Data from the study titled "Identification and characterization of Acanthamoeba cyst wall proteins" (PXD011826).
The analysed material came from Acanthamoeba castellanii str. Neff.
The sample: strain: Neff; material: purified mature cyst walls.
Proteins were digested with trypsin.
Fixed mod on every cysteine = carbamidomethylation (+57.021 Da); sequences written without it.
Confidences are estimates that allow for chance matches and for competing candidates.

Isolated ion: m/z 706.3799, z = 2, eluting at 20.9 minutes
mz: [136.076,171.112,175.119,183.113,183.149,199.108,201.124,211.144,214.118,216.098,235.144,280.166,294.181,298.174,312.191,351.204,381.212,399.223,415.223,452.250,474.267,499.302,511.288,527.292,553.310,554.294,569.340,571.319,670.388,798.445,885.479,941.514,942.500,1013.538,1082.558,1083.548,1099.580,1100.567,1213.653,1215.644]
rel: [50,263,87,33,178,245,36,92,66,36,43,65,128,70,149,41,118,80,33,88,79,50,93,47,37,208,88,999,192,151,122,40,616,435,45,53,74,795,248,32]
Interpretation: TPLSAGSQVPPTTR
How sure: 0.99
Molecular formula: C60H102N18O21; Precursor error: -1.0 ppm; Matched intensity: 90%; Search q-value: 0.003; Protein: Carbohydrate binding domain cbm49 protein (ACA1_245650, L8GK98); Protein positions: 265-278; Measured neutral mass: 1410.745 Da
Explained peaks:
| m/z | ion |
|---|---|
| 171.112 | a2 |
| 175.119 | y1 |
| 183.113 | internal LS-H2O |
| 183.149 | internal PL-CO |
| 199.108 | b2 |
| 201.124 | internal LS |
| 211.144 | internal PL |
| 216.098 | internal SQ |
| 280.166 | internal PLS-H2O |
| 294.181 | b3-H2O |
| 298.174 | internal PLS |
| 312.191 | b3 |
| 381.212 | b4-H2O |
| 399.223 | b4 |
| 452.250 | b5-H2O |
| 474.267 | y4 |
| 553.310 | y5-H2O |
| 554.294 | y5-NH3 |
| 571.319 | y5 |
| 670.388 | y6 |
| 798.445 | y7 |
| 885.479 | y8 |
| 942.500 | y9 |
| 1013.538 | y10 |
| 1082.558 | y11-H2O |
| 1083.548 | y11-NH3 |
| 1100.567 | y11 |
| 1213.653 | y12 |